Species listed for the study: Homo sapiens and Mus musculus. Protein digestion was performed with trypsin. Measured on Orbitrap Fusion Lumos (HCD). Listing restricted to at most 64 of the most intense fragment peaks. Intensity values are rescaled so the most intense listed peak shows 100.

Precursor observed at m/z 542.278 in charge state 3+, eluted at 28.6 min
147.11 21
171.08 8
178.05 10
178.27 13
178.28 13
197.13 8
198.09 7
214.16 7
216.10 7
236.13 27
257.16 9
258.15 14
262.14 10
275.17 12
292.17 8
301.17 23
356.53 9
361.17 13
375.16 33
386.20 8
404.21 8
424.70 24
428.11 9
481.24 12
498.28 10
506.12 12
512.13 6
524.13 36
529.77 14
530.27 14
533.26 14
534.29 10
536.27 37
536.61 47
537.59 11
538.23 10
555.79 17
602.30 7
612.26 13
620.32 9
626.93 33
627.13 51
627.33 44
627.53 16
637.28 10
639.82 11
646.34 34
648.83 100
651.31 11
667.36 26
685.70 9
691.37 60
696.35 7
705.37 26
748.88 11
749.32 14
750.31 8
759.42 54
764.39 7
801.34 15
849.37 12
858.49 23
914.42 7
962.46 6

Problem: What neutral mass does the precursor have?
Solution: Result 1623.812 Da; calc: (m/z − 1.00728) × 3.

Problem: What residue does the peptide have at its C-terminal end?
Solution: It is lysine (K).

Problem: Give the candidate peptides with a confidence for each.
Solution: QSLGEDHVILEEQK (very high)

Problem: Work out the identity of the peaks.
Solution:
y1 147.11
b2-18 198.09
b2 216.10
y2-18 257.16
y2-17 258.15
y2 275.17
b7-18(2+) 375.16
b4 386.20
y3 404.21
b8-18(2+) 424.70
b9-18(2+) 481.24
y8(2+) 498.28
y4 533.26
p-18(3+) 536.27
p-18(3+) M+1 536.61
y9(2+) 555.79
b11-18(2+) 602.30
b6-18 612.26
y10(2+) 620.32
y11-18(2+) 639.82
y5 646.34
y11(2+) 648.83
y12(2+) 705.37
y13(2+) 748.88
b7-18 749.32
y6 759.42
b8-17 849.37
y7 858.49
b9-17 962.46

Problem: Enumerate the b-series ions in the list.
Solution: b2 and b4.